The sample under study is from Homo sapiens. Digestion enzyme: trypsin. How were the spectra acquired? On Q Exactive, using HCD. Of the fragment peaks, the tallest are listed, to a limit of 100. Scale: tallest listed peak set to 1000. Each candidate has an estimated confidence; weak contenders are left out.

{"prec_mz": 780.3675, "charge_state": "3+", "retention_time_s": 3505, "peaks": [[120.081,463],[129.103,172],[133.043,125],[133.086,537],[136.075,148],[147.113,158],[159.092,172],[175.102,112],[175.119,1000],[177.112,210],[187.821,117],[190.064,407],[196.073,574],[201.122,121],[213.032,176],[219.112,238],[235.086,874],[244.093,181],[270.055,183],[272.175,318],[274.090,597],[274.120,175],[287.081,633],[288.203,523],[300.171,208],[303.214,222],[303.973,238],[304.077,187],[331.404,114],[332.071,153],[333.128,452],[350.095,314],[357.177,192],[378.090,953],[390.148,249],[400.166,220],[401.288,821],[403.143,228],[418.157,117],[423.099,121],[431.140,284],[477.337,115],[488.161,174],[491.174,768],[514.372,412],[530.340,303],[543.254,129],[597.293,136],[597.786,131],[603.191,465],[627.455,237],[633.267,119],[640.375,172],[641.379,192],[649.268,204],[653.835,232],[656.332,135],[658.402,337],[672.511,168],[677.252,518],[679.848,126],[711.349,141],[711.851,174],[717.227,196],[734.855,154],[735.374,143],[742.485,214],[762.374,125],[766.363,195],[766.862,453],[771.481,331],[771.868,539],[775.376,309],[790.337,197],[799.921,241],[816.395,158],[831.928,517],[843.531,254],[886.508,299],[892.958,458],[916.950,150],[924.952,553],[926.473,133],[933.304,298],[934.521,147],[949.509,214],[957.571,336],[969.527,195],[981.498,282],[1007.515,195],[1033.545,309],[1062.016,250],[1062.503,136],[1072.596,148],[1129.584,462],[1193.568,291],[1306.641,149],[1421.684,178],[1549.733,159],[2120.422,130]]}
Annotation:
175.119,y1
303.214,y2
530.340,y4
658.402,y5
771.481,y6
886.508,y7
1033.545,y8
1193.568,y9
597.293,y9 2+
653.835,y10 2+
1421.684,y11
711.349,y11 2+
1549.733,y12
775.376,y12 2+
831.928,y13 2+
924.952,y14 2+
981.498,y15 2+
378.090,b2
491.174,b3
677.252,b4
790.337,b5
641.379,y5-NH3
1129.584,y9-CH4SO
766.363,y12-H2O 2+
766.862,y12-NH3 2+
799.921,y13-CH4SO 2+
892.958,y14-CH4SO 2+
190.064,a1
350.095,a2
357.177,int IQD
423.099,int C(cam)M(ox)D
543.254,int WIQD
133.043,imm. C(cam)
159.092,imm. W
711.851,y11 2+ 13C
Peptide candidates:
- (cam)-C(cam)C(cam)LWIQDLC(cam)M(ox)DLQNLKR	90%
PTMs: carbamidomethylation on the N-terminus, carbamidomethylation on C1, carbamidomethylation on C2, carbamidomethylation on C9 and oxidation on M10
Elemental formula: C97H159N29O30S4
Calculated mass: 2338.0691 Da
Precursor error: +5.0 ppm
Bond coverage: 14 of 16
Protein: Adenylosuccinate lyase (ADSL, P30566)
Taxon: Homo sapiens
Residues the ladder does not order: C1-C2, N14-L15